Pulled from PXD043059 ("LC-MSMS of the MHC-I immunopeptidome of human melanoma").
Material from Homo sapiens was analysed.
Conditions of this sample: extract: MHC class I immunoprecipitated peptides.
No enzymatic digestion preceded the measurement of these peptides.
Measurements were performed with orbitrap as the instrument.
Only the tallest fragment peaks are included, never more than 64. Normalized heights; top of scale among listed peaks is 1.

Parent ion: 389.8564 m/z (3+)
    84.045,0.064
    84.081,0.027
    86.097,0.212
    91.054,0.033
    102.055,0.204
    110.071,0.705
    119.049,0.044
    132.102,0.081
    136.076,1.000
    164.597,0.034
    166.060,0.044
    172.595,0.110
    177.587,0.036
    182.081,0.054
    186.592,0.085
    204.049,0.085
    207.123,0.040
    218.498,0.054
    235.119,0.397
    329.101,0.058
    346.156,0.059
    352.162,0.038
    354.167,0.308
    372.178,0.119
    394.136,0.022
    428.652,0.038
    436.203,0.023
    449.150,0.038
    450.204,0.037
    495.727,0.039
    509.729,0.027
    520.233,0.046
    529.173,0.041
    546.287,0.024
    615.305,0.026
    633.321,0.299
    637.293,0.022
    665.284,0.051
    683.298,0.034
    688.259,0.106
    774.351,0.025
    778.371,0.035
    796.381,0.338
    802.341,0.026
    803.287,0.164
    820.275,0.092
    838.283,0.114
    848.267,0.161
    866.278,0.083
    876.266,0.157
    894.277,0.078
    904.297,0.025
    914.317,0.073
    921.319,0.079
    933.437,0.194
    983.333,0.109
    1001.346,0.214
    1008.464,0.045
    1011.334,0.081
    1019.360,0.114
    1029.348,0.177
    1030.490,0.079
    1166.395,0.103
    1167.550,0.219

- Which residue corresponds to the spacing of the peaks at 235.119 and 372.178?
  Measured gap 137.059 versus residue mass 137.059: a match to histidine (H).

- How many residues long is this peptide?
  Number of residues: 9.

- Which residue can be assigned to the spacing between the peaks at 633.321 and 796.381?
  gap=163.060; residue=tyrosine (Y); residue mass=163.063

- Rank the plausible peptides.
  HPHYSREEL
Confidence: 0.99

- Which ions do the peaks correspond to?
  [(84.045, "Imm-E-H2O"), (86.097, "Imm-L/I"), (102.055, "Imm-E"), (110.071, "Imm-H"), (132.102, "y(1)"), (136.076, "Imm-Y"), (177.587, "b(3)-H2O^2"), (186.592, "b(3)^2"), (207.123, "a(2)"), (235.119, "b(2)"), (354.167, "b(3)-H2O"), (372.178, "b(3)"), (509.729, "b(8)-H2O^2"), (546.287, "y(4)"), (615.305, "y(5)-H2O"), (633.321, "y(5)"), (778.371, "b(6)"), (796.381, "y(6)"), (933.437, "y(7)"), (1030.490, "y(8)"), (1167.550, "parent")]

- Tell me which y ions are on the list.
  y1, y4, y5, y6, y7 and y8.

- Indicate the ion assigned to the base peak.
  m/z 136.076 = Imm-Y; the immonium ion of tyrosine.

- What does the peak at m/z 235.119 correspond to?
  At m/z 235.119: b(2), corresponding to the first 2 residues (HP), charge 1+.

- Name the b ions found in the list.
  b2, b3 and b6.